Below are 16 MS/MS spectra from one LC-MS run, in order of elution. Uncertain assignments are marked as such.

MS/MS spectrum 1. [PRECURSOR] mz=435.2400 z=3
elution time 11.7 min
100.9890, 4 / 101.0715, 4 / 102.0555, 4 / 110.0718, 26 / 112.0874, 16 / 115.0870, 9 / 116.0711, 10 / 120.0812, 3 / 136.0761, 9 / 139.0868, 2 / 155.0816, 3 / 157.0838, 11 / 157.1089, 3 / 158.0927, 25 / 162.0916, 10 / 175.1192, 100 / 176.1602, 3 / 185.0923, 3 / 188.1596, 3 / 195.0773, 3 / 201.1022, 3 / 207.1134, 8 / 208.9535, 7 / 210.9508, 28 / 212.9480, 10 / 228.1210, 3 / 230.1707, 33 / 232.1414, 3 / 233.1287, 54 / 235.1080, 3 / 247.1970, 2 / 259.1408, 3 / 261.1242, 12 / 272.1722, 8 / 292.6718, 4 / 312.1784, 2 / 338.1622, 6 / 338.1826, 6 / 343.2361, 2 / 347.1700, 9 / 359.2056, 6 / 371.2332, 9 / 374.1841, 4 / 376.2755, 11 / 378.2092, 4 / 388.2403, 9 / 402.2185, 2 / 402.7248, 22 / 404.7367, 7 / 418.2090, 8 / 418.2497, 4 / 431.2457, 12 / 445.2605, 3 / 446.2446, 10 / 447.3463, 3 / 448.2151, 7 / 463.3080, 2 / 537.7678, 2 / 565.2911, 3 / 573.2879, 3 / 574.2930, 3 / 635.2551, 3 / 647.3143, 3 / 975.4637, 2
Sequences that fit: unidentified

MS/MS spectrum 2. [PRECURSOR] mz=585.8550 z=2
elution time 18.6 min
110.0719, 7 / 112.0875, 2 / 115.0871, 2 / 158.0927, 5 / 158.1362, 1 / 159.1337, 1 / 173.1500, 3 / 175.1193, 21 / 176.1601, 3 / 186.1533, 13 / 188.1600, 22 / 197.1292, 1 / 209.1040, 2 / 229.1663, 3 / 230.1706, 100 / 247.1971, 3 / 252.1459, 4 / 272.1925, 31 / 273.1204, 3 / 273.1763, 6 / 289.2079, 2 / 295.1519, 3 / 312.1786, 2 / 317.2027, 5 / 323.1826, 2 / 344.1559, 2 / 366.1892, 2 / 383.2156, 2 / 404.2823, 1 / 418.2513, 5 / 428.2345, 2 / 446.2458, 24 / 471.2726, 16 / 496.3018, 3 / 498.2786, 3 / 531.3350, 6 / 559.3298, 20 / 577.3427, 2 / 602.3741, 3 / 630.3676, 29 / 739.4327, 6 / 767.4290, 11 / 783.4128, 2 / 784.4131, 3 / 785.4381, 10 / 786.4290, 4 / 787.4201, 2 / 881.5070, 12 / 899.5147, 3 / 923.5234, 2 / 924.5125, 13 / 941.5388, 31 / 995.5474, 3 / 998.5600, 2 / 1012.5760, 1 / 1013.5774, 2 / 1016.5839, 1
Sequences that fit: unidentified

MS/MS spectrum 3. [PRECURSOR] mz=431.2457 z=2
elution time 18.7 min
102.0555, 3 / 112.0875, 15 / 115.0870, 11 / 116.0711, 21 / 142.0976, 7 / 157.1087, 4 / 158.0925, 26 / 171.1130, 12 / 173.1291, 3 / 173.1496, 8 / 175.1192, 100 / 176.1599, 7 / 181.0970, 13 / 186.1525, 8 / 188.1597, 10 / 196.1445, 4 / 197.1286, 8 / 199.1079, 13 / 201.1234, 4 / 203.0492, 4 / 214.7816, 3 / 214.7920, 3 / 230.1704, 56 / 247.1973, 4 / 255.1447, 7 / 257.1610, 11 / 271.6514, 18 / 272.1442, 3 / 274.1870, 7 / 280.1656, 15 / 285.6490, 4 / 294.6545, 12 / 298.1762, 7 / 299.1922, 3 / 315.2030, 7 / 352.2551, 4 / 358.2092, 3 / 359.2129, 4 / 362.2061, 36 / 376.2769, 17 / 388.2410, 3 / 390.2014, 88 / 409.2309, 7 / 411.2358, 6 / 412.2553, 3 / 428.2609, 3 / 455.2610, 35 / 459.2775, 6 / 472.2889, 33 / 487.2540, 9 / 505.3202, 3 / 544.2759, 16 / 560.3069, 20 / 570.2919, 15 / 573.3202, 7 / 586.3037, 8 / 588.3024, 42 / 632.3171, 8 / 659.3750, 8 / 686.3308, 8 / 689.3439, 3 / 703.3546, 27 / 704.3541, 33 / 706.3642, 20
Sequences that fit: not identified

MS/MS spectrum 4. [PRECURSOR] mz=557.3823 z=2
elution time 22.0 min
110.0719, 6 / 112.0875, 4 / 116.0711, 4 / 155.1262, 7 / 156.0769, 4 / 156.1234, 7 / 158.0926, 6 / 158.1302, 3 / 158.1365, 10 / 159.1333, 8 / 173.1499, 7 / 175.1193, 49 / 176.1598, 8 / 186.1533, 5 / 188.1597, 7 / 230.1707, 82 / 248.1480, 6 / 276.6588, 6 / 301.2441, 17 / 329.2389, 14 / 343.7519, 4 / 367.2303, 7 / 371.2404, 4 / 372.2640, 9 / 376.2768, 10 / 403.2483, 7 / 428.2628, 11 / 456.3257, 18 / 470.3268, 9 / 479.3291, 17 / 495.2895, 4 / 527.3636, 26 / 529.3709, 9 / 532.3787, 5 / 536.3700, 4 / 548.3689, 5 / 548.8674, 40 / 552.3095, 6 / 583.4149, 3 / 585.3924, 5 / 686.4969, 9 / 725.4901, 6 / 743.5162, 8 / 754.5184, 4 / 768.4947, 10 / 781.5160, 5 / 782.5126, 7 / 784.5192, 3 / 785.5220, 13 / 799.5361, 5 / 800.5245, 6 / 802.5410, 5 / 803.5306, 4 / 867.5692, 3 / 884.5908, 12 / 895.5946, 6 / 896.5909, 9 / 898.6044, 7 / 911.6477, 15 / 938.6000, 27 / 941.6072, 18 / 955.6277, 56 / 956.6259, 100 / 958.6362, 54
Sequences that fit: unknown

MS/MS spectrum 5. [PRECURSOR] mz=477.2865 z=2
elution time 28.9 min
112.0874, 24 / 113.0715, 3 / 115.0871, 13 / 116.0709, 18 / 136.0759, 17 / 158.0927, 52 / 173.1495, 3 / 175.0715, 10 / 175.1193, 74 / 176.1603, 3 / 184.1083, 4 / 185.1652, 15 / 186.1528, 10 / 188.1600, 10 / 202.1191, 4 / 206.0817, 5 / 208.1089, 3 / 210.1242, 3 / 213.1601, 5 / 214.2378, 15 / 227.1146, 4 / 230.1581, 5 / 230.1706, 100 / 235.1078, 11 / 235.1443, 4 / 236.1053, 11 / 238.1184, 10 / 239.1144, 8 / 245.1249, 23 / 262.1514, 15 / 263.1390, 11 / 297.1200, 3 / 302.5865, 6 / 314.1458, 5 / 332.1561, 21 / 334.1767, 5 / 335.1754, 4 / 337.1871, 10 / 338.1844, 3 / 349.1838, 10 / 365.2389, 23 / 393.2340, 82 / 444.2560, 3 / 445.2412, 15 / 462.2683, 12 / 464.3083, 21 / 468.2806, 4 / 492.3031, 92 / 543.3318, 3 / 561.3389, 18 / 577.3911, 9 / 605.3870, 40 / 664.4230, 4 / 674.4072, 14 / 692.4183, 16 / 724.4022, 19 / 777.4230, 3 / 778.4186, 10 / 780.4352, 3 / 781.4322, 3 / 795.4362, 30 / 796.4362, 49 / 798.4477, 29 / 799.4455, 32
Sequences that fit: unidentified

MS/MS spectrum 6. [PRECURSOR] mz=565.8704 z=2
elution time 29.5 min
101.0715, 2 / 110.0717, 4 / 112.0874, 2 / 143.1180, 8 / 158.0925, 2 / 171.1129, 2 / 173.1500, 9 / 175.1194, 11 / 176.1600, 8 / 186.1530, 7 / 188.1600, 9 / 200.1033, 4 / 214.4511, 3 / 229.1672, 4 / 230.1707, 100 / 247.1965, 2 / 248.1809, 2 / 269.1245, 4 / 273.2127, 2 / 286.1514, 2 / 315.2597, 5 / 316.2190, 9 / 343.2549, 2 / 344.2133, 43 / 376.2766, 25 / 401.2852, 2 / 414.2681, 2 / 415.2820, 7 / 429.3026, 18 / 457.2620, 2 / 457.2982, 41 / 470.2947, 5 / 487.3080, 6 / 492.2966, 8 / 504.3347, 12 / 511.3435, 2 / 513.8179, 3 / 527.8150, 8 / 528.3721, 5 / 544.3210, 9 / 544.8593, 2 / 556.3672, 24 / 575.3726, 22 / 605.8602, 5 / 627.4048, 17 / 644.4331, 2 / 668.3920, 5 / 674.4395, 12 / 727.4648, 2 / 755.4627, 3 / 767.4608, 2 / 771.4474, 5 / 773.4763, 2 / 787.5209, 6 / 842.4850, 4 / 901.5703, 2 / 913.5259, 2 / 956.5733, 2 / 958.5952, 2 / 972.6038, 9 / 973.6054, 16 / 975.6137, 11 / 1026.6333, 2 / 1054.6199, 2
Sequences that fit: not identified
A peptide near this m/z would explain some peaks: [+229.1629]-TRPTVAAGAVGLAQR (3+), giving y1 175.1194, y5 544.3210, y8 771.4474, y9 842.4850, y10 913.5259, b9 1054.6199

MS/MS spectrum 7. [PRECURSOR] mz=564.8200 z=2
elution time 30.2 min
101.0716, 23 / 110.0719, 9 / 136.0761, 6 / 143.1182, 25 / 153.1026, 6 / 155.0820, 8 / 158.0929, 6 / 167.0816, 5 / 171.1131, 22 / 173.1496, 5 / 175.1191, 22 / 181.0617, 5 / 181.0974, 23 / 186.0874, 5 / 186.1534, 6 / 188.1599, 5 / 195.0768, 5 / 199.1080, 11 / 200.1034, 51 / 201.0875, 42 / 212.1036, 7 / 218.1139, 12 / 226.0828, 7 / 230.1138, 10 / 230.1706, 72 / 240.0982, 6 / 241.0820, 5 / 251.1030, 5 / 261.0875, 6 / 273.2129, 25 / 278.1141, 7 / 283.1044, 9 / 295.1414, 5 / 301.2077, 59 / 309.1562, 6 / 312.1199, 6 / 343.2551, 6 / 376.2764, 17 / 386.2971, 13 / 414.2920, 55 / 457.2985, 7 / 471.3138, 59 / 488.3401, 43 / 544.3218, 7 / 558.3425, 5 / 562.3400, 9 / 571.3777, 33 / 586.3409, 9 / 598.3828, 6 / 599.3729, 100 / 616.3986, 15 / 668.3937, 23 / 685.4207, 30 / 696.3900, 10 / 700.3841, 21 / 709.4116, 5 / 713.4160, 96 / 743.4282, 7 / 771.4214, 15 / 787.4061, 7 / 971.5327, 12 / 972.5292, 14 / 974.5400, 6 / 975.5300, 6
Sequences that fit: none found
A peptide near this m/z would explain some peaks: [+229.1629]-LNENAIAR (2+), giving y1 175.1191, b2 457.2985, y5 544.3218, b3 586.3409, b4 700.3841, b5 771.4214, y7 787.4061

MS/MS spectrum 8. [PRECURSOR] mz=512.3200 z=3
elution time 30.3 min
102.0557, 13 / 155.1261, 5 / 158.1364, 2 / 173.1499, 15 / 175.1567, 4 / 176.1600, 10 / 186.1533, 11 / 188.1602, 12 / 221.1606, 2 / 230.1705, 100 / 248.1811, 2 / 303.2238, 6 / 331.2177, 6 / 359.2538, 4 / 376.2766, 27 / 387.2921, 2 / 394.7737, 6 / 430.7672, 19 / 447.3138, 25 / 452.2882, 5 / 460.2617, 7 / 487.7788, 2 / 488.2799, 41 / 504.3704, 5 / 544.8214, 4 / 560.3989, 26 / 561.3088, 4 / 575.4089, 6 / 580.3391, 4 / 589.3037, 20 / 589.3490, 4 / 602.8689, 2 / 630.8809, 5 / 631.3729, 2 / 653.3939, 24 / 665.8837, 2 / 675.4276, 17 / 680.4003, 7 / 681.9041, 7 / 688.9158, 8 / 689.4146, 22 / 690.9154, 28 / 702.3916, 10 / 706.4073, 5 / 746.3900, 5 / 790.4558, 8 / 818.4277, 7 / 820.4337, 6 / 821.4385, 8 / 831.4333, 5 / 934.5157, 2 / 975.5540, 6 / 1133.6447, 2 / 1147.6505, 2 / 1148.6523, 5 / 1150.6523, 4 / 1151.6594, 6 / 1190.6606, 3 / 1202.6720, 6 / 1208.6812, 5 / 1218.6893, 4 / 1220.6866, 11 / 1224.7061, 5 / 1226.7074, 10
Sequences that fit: no peptide assigned

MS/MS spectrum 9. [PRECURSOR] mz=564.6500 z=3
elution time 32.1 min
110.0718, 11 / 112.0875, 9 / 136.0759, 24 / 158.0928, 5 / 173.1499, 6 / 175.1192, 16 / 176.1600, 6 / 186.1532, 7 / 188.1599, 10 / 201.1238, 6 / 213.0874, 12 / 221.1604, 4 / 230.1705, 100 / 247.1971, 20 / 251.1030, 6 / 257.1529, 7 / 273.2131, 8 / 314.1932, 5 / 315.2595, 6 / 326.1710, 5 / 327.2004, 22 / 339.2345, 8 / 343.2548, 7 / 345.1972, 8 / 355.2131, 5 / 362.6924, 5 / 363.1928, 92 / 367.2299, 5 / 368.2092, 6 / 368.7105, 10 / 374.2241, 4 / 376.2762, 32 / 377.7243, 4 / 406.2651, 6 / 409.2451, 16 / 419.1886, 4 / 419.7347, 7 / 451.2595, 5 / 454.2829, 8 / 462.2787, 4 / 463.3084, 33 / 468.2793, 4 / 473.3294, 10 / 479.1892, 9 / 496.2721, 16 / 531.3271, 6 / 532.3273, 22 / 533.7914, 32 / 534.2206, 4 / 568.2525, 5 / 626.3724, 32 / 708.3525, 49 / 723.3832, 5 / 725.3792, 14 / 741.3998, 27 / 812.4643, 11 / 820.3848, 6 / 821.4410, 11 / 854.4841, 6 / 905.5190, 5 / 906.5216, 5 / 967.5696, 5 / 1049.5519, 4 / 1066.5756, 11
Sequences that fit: no confident match

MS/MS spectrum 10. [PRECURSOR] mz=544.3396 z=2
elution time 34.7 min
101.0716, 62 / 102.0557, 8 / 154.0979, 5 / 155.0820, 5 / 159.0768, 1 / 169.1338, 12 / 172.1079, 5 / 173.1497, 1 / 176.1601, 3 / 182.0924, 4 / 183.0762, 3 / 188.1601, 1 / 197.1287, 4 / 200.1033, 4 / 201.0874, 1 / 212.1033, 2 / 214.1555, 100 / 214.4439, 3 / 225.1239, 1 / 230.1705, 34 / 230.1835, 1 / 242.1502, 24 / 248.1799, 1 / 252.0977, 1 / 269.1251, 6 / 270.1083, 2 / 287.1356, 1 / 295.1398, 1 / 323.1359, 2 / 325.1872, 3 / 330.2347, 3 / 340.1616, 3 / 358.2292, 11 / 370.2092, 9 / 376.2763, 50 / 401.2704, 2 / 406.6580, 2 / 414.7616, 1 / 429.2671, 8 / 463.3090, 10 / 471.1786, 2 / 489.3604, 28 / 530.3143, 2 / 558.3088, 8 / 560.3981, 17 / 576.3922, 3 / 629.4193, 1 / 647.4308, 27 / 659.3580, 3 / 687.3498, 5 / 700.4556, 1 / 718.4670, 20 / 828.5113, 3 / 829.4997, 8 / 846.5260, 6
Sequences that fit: no peptide assigned

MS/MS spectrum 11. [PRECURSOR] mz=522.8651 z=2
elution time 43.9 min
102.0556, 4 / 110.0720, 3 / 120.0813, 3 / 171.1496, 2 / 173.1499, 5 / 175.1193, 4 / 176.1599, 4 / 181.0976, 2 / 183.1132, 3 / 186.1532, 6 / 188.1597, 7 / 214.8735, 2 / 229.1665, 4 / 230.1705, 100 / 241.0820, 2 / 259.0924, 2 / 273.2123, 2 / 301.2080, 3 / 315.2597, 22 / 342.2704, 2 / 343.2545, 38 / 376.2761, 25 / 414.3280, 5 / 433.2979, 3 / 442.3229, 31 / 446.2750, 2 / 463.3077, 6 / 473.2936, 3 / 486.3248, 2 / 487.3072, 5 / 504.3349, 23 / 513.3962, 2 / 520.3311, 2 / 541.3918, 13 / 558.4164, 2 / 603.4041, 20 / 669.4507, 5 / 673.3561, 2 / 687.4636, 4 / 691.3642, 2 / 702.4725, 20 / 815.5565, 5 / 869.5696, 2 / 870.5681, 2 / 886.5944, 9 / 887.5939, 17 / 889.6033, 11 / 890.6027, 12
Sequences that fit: no peptide assigned

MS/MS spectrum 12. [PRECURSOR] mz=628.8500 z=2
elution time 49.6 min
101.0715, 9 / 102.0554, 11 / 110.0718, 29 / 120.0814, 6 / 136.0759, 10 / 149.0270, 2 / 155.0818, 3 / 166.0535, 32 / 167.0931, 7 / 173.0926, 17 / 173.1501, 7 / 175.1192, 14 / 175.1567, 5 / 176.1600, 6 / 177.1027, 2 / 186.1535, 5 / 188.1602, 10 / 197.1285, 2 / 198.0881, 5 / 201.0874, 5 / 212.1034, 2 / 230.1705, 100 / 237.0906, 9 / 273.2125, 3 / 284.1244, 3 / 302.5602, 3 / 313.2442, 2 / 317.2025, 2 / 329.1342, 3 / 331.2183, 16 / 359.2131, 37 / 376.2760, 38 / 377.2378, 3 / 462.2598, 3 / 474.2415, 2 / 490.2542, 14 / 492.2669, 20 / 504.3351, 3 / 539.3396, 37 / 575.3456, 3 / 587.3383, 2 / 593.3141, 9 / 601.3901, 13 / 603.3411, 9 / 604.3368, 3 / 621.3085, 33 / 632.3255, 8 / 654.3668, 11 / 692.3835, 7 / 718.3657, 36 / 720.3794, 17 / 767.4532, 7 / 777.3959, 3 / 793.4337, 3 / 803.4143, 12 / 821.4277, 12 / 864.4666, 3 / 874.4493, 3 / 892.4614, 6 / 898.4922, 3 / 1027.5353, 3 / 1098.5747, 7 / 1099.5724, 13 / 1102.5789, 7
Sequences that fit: no reliable match

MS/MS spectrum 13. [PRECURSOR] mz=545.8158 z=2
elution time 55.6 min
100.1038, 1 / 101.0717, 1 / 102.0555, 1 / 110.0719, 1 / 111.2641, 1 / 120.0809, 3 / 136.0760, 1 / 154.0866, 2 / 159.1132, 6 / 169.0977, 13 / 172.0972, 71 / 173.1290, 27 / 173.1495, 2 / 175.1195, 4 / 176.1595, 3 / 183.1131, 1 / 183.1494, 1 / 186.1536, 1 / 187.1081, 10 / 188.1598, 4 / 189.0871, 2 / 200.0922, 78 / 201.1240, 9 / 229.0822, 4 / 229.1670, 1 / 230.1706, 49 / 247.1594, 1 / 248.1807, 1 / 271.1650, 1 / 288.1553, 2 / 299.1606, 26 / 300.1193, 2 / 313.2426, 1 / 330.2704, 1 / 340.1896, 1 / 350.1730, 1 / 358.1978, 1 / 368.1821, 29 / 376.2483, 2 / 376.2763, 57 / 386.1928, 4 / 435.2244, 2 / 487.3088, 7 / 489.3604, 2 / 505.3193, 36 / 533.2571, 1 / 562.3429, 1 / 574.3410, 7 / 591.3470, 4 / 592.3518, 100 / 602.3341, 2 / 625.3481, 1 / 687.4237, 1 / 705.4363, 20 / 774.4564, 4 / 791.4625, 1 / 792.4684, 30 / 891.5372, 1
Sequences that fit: not identified

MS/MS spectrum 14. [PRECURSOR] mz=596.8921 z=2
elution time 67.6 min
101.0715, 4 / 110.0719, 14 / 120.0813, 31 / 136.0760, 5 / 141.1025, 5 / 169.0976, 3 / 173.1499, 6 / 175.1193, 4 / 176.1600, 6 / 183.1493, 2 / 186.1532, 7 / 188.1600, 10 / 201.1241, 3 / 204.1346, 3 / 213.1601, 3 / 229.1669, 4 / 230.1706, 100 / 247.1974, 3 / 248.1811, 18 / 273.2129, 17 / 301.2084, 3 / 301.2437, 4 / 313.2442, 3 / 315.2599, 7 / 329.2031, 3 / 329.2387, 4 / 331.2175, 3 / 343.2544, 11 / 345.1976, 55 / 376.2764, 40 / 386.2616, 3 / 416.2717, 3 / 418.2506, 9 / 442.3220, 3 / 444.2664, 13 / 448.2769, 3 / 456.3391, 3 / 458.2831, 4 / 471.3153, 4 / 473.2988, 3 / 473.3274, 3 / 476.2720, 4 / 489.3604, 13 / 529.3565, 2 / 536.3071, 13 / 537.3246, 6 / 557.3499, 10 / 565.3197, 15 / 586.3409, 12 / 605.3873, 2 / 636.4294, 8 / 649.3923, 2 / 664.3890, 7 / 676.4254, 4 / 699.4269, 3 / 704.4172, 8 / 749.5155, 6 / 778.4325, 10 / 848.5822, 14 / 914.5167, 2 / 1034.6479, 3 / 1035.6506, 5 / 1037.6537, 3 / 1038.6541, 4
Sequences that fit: none found

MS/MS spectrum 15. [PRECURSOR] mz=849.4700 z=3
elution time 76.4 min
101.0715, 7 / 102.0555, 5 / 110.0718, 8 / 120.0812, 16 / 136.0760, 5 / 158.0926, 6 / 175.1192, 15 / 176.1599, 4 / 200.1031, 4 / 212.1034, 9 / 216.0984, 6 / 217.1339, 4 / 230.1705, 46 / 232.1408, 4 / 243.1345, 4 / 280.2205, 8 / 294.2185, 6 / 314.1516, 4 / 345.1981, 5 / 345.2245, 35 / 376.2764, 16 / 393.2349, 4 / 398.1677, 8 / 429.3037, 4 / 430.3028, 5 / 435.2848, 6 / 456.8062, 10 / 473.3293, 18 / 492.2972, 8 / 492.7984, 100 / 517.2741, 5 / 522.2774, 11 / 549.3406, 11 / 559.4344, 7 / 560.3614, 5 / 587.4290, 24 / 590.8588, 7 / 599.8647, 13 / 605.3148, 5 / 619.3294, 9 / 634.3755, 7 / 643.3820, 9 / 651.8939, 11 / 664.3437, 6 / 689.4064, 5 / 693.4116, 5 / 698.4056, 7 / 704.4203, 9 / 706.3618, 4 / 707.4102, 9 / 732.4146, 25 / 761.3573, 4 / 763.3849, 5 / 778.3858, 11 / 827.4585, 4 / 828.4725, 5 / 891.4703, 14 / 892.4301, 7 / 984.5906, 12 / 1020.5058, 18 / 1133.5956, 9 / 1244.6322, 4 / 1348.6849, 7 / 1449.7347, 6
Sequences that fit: unknown

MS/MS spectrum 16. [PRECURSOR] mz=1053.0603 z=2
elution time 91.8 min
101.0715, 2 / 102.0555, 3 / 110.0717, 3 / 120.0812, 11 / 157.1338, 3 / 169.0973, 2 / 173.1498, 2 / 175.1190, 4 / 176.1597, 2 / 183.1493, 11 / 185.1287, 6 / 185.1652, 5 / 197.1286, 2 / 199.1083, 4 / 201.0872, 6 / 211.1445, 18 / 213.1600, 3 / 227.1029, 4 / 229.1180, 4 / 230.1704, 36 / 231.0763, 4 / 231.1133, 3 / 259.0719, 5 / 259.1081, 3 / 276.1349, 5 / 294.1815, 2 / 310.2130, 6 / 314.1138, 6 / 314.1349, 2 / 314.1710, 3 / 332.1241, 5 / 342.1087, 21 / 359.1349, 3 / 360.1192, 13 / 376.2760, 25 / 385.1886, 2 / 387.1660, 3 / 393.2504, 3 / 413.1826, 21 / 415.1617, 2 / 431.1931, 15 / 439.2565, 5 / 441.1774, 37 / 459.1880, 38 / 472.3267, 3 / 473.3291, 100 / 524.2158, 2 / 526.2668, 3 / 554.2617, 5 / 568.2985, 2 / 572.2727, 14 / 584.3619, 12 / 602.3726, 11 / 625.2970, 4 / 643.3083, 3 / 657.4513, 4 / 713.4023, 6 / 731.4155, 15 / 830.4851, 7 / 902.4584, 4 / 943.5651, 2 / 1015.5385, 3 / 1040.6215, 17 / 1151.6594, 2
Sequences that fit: no peptide assigned

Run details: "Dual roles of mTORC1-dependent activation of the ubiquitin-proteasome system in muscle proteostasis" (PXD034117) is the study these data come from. The sample originates from Mus musculus. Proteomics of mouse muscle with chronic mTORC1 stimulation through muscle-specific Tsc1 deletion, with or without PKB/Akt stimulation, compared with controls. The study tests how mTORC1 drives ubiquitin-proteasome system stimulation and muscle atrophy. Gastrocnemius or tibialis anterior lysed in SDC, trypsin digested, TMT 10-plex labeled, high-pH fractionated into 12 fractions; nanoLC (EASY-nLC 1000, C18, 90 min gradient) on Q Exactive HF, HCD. The sample: material: skeletal muscle. Cleaved with trypsin. Instrument for these spectra: Q Exactive HF.